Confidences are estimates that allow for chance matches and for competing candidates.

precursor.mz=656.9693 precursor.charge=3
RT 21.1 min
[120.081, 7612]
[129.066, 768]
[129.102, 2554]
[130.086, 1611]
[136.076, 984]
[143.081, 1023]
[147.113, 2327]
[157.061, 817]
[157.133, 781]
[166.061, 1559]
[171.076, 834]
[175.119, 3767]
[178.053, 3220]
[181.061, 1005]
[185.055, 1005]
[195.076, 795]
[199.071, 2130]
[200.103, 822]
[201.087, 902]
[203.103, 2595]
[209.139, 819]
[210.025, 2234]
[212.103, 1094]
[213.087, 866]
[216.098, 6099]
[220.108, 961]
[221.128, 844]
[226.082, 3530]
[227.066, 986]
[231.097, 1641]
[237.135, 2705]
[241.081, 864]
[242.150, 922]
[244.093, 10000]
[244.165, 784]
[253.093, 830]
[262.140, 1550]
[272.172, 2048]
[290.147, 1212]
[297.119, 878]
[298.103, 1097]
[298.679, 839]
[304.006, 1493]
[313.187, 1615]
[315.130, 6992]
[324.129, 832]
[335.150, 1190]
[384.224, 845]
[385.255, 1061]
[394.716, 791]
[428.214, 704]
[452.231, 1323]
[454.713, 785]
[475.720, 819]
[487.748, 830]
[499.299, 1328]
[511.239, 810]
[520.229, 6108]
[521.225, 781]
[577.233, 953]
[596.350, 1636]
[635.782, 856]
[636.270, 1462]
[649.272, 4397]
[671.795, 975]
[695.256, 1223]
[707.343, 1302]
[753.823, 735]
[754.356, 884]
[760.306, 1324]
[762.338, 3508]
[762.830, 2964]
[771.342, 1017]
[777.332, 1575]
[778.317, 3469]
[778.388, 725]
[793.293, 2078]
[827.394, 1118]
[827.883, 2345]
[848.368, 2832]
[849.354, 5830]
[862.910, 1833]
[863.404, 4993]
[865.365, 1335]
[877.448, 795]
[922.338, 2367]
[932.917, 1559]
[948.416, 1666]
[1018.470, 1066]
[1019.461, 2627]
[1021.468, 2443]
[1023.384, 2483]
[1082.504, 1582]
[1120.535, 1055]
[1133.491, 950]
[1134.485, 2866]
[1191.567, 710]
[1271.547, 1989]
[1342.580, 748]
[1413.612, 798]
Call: NEAIQAAHDAVAQ[+0.9840]EGQC[+57.0215]R
Conf.: secure, 98%
Modifications: deamidation on Q13 and carbamidomethylation on C17
Order not fixed by the main ion series: N1-E2, G15-Q16
Peak labels:
143.08: int. AA
175.12: y1
200.10: int. QA
201.09: int. EA
216.10: a2
226.08: b2-H2O
227.07: b2-NH3
242.15: int. IQ
244.09: b2
253.09: int. HD
297.12: b3-H2O
298.10: b3-NH3
313.19: int. AIQ
315.13: b3
324.13: int. AHD
335.15: y2
384.22: int. AIQA
428.21: b4
475.72: b9^2+
511.24: b10^2+
520.23: y4
636.27: y11^2+
649.27: y5
671.80: y12^2+
760.31: y6-H2O
762.34: y14-H2O^2+
762.83: y14-NH3^2+
771.34: y14^2+
778.32: y6
827.88: y15^2+
849.35: y7
863.40: y16^2+
948.42: y8
1019.46: y9
1021.47: b10
1120.54: b11
1134.49: y10
1191.57: b12
1271.55: y11
1342.58: y12
1413.61: y13

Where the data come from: Sample from Homo sapiens. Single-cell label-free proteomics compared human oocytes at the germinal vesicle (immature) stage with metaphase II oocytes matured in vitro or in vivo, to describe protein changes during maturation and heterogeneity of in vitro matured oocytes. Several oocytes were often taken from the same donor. The peptides result from digestion with trypsin. How were the spectra acquired? On Q Exactive HF, using HCD.